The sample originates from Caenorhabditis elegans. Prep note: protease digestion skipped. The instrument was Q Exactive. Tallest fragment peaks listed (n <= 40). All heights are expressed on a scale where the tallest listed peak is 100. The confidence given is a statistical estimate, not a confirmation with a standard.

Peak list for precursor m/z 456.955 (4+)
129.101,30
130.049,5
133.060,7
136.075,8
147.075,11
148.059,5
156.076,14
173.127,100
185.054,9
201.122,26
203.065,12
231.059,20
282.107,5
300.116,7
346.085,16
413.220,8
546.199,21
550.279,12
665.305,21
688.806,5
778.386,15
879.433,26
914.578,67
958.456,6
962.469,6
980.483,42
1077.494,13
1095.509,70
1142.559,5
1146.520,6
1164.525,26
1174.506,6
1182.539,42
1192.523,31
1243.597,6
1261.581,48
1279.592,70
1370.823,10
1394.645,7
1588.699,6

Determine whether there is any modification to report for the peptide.
Negative.

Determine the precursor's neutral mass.
The m/z less the proton mass (1.00728), all multiplied by 4, is 1823.791 Da.

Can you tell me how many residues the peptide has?
16 amino acid residues.

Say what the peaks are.
  156.076 y(1)+
  173.127 a(2)+
  185.054 internal SD-H2O
  201.122 b(2)+
  203.065 internal SD
  231.059 internal DD
  282.107 internal DPS-H2O
  300.116 internal DPS
  346.085 internal DDD
  413.220 y(3)+
  546.199 b(5)+
  550.279 y(4)+
  665.305 y(5)+
  688.806 y(12)-H2O++
  778.386 y(6)+
  879.433 y(7)+
  962.469 y(8)-H2O+
  980.483 y(8)+
  1077.494 y(9)-H2O+
  1095.509 y(9)+
  1164.525 y(10)-H2O+
  1182.539 y(10)+
  1261.581 y(11)-H2O+
  1279.592 y(11)+

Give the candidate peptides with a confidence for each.
SIDDDPSDTTIDHTRH
Confidence: 99%
Other contenders: n/a

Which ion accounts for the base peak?
m/z 173.127, ion a(2)+, the first 2 residues (SI), charge 1+, minus CO.

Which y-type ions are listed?
y1, y3, y4, y5, y6, y7, y8, y9, y10 and y11.

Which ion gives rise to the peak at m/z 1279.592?
The signal at m/z 1279.592 is annotated y(11)+: the last 11 residues (PSDTTIDHTRH), charge 1+.

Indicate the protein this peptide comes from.
Filaggrin-like (CELE_F40F8.5, H2L2A2), residues 174 to 189.